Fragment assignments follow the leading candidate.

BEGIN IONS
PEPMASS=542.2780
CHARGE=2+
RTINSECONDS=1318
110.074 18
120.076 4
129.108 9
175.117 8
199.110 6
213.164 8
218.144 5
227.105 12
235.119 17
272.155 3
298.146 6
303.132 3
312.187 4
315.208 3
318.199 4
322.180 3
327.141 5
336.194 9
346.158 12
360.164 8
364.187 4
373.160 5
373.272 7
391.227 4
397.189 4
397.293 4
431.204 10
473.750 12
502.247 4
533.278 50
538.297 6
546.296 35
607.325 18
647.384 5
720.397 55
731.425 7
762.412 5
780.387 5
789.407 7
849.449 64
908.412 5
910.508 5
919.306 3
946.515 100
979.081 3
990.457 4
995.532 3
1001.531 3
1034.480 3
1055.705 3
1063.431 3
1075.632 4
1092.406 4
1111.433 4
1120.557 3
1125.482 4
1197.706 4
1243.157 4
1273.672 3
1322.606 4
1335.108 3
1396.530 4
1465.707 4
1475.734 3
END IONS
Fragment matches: y1+ +R (175.117), y5+ (607.325), y6+ +L (720.397), y7+ +E (849.449), y8+ +P (946.515), y8++ (473.750), b2+ +HP (235.119), b3-H2O+ (346.158), p-H2O++ (533.278), int(PE-CO) (199.110), int(PE) (227.105)
Sequences that fit:
  HPELAAE[Methyl]FR	85%
Modified residues: methylation on E7
Calculated monoisotopic mass: 1082.5509 Da
Precursor error: -8.7 ppm
Matched intensity: 55%
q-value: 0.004
Precursor neutral mass: 1082.541 Da
Order not shown by the fragments: A5-F8

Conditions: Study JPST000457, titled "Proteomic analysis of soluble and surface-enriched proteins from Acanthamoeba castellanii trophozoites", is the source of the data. Conditions of this sample: organism: Acanthamoeba castellanii; material: trophozoite cells; method: SDS-PAGE gel bands, nanoESI LC-MS/MS. Digest: trypsin.